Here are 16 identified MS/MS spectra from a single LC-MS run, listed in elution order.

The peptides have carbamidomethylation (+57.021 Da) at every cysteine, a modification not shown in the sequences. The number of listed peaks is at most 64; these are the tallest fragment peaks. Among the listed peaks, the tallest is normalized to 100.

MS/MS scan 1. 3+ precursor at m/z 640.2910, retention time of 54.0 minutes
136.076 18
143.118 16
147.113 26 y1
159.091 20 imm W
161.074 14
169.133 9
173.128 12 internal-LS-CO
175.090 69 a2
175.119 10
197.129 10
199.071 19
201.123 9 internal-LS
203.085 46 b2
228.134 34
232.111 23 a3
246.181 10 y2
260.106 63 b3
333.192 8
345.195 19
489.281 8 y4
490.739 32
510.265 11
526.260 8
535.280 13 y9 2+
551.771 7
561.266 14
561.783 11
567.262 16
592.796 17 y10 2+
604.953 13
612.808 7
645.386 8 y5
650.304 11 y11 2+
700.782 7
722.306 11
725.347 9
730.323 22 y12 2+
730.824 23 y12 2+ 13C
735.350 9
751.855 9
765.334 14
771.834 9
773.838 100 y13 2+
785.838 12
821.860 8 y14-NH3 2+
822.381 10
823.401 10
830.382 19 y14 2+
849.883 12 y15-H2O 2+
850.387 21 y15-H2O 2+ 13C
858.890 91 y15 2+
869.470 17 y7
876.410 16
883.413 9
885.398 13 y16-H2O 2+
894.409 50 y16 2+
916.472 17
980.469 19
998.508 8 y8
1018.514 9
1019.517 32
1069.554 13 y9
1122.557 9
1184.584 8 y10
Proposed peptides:
- MAGLSCDDAESHRGWVK: almost certain, 99%
PTMs: only the fixed ones
Calculated monoisotopic mass: 1917.8462 Da
Species: Nematostella vectensis

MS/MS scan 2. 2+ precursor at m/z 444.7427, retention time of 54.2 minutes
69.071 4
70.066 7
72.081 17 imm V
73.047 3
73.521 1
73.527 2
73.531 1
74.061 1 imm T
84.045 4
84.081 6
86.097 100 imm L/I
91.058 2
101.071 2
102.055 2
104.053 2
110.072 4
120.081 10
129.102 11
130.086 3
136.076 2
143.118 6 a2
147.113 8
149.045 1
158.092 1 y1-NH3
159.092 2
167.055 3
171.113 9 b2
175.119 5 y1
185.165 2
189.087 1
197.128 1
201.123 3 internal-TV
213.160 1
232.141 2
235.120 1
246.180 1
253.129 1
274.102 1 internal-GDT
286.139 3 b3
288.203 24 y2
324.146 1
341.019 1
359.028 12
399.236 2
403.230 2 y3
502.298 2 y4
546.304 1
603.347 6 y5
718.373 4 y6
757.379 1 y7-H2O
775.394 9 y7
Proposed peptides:
- IGDTVDIR: almost certain, 99%
PTMs: none
Calculated monoisotopic mass: 887.4712 Da
Species: Nematostella vectensis

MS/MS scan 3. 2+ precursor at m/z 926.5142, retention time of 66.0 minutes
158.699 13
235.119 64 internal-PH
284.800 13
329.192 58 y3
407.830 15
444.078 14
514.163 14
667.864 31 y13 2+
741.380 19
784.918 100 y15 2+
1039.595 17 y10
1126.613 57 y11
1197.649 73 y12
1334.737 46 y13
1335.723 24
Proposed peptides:
- LGIPHHASGVNVVIEGPR: highly likely, 90%
PTMs: none
Calculated monoisotopic mass: 1851.0115 Da
Species: Nematostella vectensis

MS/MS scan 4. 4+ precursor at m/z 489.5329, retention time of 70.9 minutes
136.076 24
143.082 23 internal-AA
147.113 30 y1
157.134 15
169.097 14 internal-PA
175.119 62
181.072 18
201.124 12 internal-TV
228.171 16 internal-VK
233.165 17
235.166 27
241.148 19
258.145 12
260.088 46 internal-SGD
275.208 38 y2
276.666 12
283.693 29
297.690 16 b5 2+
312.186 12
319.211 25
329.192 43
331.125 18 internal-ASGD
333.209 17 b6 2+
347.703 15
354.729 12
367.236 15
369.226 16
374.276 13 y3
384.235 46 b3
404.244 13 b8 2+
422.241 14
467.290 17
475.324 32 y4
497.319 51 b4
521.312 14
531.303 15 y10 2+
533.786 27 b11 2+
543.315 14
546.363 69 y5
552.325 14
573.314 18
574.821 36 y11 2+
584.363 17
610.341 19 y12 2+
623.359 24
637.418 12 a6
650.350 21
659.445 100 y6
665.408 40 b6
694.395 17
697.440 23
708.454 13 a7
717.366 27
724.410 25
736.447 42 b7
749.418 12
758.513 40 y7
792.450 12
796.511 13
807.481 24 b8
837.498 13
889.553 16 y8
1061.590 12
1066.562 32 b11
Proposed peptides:
- LNRLPAAASGDMVLATVKK: almost certain, 99%
PTMs: none
Calculated monoisotopic mass: 1954.1034 Da
Species: Nematostella vectensis

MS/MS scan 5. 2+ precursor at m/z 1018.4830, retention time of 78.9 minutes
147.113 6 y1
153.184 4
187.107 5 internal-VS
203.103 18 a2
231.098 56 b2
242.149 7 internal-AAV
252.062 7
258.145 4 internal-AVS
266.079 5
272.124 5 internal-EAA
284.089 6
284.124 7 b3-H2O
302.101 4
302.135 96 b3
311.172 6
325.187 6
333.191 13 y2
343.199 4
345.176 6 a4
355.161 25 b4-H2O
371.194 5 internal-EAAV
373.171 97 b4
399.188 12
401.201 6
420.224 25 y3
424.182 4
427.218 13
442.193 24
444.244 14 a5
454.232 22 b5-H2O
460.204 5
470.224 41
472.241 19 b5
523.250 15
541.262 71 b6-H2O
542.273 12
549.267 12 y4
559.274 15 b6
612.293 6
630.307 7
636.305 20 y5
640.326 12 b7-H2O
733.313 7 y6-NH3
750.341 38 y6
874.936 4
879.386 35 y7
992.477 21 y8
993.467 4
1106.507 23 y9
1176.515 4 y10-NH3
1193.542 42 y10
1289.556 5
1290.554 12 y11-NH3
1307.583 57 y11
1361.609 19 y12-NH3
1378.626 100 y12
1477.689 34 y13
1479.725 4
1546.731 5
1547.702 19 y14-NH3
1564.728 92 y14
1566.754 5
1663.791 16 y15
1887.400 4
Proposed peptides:
- TEAAVSVANSNLENSESWK: almost certain, 99%
PTMs: none
Calculated monoisotopic mass: 2034.9494 Da
Species: Nematostella vectensis

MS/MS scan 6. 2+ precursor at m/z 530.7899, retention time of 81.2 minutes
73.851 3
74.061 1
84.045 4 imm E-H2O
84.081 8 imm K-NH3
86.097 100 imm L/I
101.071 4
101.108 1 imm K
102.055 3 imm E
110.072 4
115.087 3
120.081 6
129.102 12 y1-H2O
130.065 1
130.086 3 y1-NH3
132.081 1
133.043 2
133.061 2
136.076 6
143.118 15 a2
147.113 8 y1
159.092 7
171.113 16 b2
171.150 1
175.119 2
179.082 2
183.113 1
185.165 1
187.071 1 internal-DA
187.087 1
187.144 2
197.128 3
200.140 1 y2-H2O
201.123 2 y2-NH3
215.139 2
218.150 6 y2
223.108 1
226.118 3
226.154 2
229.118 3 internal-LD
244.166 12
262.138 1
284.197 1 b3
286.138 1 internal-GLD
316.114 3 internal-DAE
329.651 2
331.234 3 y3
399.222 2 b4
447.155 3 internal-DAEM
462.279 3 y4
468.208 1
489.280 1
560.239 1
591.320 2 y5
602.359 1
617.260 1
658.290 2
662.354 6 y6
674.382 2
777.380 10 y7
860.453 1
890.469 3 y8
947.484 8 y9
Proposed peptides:
- LGLDAEMIAK: almost certain, 99%
PTMs: none
Calculated monoisotopic mass: 1059.5634 Da
Species: Nematostella vectensis

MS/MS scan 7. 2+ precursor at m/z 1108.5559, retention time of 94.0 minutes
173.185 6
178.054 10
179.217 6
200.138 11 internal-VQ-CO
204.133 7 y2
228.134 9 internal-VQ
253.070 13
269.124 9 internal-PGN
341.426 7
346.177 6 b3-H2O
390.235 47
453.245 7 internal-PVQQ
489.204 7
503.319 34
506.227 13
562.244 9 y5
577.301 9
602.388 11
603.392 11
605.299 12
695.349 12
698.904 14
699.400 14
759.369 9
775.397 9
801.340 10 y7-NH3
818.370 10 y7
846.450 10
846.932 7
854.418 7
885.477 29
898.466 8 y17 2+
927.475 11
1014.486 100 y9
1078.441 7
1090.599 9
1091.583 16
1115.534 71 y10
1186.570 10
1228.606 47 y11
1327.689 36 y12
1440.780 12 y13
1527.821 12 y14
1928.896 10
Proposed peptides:
- YSLGPGNSLVITPVQQNDEGK: highly likely, 90%
PTMs: none
Calculated monoisotopic mass: 2215.1121 Da
Species: Nematostella vectensis

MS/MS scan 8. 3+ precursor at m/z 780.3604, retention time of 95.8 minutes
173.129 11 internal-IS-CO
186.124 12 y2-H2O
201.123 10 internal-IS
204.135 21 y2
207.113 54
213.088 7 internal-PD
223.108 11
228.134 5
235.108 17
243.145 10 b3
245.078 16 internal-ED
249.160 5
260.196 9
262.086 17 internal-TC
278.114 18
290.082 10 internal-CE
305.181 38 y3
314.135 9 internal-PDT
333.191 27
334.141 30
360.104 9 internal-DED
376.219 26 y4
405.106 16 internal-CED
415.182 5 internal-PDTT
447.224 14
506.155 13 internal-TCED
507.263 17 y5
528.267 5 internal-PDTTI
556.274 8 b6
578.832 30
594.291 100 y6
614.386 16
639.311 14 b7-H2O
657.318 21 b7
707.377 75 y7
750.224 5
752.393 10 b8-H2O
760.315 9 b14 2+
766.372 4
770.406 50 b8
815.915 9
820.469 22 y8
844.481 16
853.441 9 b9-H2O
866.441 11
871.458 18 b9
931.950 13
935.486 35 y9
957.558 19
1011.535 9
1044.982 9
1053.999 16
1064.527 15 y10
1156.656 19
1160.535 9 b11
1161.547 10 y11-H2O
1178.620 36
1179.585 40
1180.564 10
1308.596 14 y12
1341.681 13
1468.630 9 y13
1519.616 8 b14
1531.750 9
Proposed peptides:
- GGKPDTTITCEDEDLISMATGK: almost certain, 99%
PTMs: only the fixed ones
Calculated monoisotopic mass: 2338.0668 Da
Species: Nematostella vectensis

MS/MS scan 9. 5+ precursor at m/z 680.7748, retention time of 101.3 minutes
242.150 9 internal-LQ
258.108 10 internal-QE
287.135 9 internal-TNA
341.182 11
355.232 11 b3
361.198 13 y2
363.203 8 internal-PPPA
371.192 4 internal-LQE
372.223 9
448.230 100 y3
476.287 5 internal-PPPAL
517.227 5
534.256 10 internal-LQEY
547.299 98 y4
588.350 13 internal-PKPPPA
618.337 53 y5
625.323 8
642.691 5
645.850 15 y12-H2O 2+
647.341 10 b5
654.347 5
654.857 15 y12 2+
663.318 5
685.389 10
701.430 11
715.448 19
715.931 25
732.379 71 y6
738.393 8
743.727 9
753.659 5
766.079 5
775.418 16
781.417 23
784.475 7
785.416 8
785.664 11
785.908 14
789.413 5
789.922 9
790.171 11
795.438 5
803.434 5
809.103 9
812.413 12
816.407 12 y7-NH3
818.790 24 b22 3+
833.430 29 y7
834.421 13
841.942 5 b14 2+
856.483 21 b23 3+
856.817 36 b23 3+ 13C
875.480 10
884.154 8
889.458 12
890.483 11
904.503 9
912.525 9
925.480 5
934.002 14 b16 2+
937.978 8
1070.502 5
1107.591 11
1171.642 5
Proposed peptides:
- ILQEYITQEGHKLELAPKPPPALTNAVSWR: highly likely, 90%
PTMs: none
Calculated monoisotopic mass: 3398.8351 Da
Species: Nematostella vectensis

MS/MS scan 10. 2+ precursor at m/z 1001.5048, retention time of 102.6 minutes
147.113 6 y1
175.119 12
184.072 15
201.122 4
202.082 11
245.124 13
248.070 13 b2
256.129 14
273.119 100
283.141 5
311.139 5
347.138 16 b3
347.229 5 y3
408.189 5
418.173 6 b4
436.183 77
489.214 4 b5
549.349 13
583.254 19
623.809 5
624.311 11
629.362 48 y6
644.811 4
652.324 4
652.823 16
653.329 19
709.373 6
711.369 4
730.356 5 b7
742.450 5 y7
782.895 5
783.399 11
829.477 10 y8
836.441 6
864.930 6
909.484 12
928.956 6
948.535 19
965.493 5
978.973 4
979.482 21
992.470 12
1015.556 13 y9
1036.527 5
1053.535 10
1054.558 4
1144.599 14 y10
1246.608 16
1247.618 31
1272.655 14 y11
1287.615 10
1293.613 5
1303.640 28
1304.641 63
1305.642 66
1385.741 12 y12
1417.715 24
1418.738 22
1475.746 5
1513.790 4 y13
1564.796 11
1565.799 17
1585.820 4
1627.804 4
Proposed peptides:
- SCVAAQLQEWSLPNATVK: almost certain, 99%
PTMs: only the fixed ones
Calculated monoisotopic mass: 2000.9990 Da
Species: Nematostella vectensis

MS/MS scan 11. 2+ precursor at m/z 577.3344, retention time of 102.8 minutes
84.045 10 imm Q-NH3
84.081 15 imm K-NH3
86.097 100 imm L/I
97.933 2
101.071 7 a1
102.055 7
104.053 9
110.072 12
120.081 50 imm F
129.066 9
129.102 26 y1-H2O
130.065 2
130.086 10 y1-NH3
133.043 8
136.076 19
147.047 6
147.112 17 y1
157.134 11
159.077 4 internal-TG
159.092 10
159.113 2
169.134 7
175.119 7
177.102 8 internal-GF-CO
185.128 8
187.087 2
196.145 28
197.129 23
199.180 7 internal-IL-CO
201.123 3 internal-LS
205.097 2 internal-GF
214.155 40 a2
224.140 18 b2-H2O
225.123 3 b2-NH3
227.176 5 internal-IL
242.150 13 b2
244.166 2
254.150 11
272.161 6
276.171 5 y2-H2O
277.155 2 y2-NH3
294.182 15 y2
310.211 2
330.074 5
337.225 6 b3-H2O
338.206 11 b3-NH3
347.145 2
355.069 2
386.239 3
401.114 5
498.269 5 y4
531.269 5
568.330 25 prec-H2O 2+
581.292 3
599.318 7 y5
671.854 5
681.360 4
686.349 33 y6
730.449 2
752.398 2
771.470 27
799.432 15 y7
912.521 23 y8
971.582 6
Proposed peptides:
- QILLSTGFFK: almost certain, 99%
PTMs: none
Calculated monoisotopic mass: 1152.6543 Da
Species: Nematostella vectensis

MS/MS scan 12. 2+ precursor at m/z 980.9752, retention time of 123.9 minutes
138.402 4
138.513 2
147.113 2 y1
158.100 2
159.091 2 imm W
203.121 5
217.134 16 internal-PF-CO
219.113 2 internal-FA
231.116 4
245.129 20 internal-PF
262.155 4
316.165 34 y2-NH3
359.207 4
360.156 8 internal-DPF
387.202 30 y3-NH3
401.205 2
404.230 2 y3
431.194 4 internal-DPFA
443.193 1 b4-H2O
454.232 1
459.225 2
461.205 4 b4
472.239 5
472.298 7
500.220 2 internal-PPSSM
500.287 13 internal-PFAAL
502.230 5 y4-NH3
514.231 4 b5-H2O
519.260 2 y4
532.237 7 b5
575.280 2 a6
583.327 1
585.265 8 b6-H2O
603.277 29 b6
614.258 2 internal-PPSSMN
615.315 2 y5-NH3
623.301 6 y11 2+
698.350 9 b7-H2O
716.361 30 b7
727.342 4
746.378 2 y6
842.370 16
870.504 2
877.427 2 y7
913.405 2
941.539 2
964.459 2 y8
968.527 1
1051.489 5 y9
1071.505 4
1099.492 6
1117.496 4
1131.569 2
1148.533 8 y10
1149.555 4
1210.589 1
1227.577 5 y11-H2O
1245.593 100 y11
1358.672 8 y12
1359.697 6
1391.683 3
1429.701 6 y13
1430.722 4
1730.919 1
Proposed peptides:
- TDPFAALPPSSMNLDAWK: almost certain, 99%
PTMs: none
Calculated monoisotopic mass: 1959.9400 Da
Species: Nematostella vectensis

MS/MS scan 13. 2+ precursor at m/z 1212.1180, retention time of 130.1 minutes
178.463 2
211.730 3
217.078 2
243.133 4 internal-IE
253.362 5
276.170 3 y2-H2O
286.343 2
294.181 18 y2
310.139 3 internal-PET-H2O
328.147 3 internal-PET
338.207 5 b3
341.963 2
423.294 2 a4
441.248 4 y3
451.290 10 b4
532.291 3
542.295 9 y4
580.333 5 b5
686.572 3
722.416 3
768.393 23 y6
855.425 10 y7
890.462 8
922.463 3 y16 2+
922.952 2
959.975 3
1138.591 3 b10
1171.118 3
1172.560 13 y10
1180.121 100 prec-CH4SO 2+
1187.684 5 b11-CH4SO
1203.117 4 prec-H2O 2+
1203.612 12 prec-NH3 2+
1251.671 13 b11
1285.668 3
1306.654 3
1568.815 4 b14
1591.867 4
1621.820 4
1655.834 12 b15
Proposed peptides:
- [Gln->pyro-Glu]-QLIIEASPM[Oxidation]RLPGYSPETFFK: almost certain, 99%
PTMs: cyclisation to pyroglutamate on the N-terminus and oxidation on M9
Calculated monoisotopic mass: 2422.2243 Da
Species: Nematostella vectensis

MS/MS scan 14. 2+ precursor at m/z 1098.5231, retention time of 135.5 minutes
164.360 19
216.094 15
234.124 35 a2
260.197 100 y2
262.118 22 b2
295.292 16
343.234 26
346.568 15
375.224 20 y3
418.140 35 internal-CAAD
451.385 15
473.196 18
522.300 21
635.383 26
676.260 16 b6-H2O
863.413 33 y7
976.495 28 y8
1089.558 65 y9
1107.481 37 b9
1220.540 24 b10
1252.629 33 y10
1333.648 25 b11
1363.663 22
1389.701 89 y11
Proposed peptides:
- NFTSDEIHYLLWCAADLK: highly likely, 90%
PTMs: only the fixed ones
Calculated monoisotopic mass: 2195.0357 Da
Species: Nematostella vectensis

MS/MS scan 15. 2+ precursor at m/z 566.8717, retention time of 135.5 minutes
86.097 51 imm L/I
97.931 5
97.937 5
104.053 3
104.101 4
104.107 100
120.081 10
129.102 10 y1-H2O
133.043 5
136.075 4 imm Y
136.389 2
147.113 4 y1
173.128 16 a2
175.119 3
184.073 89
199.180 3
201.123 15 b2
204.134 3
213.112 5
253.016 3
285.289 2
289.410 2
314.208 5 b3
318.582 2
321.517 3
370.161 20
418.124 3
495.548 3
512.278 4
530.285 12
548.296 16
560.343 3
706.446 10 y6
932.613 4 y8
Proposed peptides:
- SLLLLGYLLK: highly likely, 90%
PTMs: none
Calculated monoisotopic mass: 1131.7267 Da
Species: Nematostella vectensis

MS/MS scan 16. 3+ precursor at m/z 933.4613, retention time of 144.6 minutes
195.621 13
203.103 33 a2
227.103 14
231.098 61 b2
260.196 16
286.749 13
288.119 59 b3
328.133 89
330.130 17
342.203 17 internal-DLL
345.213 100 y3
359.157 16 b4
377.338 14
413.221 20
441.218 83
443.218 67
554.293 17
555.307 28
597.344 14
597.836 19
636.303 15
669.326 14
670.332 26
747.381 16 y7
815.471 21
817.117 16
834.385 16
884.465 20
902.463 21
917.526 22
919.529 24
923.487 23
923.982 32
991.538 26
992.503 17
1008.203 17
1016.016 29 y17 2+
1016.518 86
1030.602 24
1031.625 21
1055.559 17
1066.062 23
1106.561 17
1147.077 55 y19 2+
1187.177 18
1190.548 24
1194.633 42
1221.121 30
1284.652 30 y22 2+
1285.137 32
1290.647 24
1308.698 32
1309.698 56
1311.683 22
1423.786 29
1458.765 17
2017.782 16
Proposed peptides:
- TEGAFYVWEEQELKDLLSDSLPTK: highly likely, 90%
PTMs: none
Calculated monoisotopic mass: 2797.3698 Da
Species: Nematostella vectensis

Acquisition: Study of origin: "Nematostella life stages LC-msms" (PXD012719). Taxonomy: Nematostella vectensis. Proteins were subjected to digestion with trypsin. Fragment spectra were generated by HCD and measured on Q Exactive.